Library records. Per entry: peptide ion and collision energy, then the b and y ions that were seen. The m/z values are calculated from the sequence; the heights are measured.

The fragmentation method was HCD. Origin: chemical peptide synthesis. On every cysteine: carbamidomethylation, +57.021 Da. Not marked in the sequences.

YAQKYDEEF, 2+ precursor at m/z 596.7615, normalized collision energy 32
166.086 ... 100 y1
235.108 ... 34 b2
295.129 ... 4 y2
363.166 ... 15 b3
385.179 ... 4 b6++
449.701 ... 4 b7++
491.261 ... 11 b4
514.222 ... 3 b8++
654.325 ... 11 b5
702.262 ... 2 y5
769.352 ... 17 b6
830.357 ... 19 y6
898.394 ... 28 b7
958.415 ... 15 y7
1027.437 ... 16 b8
1029.452 ... 16 y8

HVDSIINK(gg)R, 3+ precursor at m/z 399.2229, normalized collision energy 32
175.119 ... 25 y1
237.135 ... 35 b2
322.696 ... 2 y4++
352.162 ... 19 b3
417.257 ... 20 y2
439.194 ... 61 b4
531.300 ... 100 y3
552.278 ... 23 b5
644.384 ... 42 y4
665.362 ... 2 b6

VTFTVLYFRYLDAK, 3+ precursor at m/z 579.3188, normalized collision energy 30
147.113 ... 17 y1
201.123 ... 64 b2
218.150 ... 82 y2
333.177 ... 13 y3
348.192 ... 8 b3
538.282 ... 6 y8++
564.316 ... 4 b9++
594.824 ... 18 y9++
609.324 ... 5 y5
644.358 ... 28 y10++
694.882 ... 49 y11++
765.425 ... 5 y6
768.417 ... 100 y12++
818.940 ... 52 y13++
912.494 ... 13 y7
1075.557 ... 24 y8
1188.641 ... 15 y9
1287.710 ... 7 y10
1388.757 ... 3 y11

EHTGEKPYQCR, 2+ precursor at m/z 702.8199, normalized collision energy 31
175.119 ... 8 y1
267.109 ... 72 b2
335.150 ... 6 y2
368.156 ... 17 b3
425.178 ... 3 b4
426.213 ... 3 y6++
463.208 ... 4 y3
554.221 ... 11 b5
569.769 ... 28 y9++
626.271 ... 4 y4
638.299 ... 26 y10++
682.315 ... 7 b6
723.324 ... 100 y5
851.419 ... 34 y6
980.462 ... 11 y7
1037.483 ... 53 y8
1138.531 ... 69 y9

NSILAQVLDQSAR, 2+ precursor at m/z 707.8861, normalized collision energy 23
175.119 ... 8 y1
202.082 ... 22 b2
246.156 ... 11 y2
315.166 ... 100 b3
333.188 ... 18 y3
428.250 ... 47 b4
458.746 ... 2 y8++
461.247 ... 15 y4
494.265 ... 3 y9++
499.287 ... 23 b5
550.807 ... 8 y10++
576.274 ... 48 y5
607.349 ... 23 y11++
627.346 ... 15 b6
650.865 ... 3 y12++
689.358 ... 64 y6
726.414 ... 26 b7
788.426 ... 41 y7
839.499 ... 9 b8
916.485 ... 54 y8
954.525 ... 3 b9
987.522 ... 76 y9
1082.584 ... 4 b10
1100.606 ... 66 y10
1169.616 ... 3 b11
1213.690 ... 5 y11

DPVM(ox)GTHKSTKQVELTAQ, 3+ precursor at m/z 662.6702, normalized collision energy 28
147.076 ... 100 y1
213.087 ... 7 b2
218.114 ... 50 y2
312.155 ... 9 b3
319.161 ... 7 y3
432.245 ... 2 y4
441.711 ... 2 b8++
459.191 ... 5 b4
561.288 ... 2 y5
599.798 ... 3 b11++
617.260 ... 2 b6
663.827 ... 3 b12++
713.361 ... 7 b13++
754.319 ... 1 b7
764.410 ... 4 y14++
777.883 ... 19 b14++
788.415 ... 2 y7
834.425 ... 21 b15++
837.928 ... 9 y15++
882.414 ... 2 b8
884.949 ... 37 b16++
887.462 ... 3 y16++
920.467 ... 43 b17++

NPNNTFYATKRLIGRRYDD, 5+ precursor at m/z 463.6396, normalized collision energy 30
134.045 ... 9 y1
212.103 ... 5 b2
326.146 ... 3 b3
431.246 ... 1 y10+++
440.189 ... 3 b4
464.928 ... 8 y11+++
488.607 ... 39 y12+++
541.237 ... 10 b5
542.962 ... 100 y13+++
582.318 ... 3 y9++
591.985 ... 25 y14+++
625.667 ... 3 y15+++
663.682 ... 1 y16+++
696.889 ... 1 y11++
701.696 ... 2 y17+++
732.408 ... 1 y12++

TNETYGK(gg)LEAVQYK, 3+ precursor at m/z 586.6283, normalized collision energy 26
147.113 ... 19 y1
216.098 ... 38 b2
310.176 ... 20 y2
345.140 ... 16 b3
425.737 ... 14 y7++
438.235 ... 15 y3
446.188 ... 14 b4
537.303 ... 17 y4
575.317 ... 13 y9++
608.340 ... 67 y5
656.848 ... 22 y10++
707.372 ... 66 y11++
737.383 ... 67 y6
771.894 ... 100 y12++
828.915 ... 25 y13++
850.467 ... 43 y7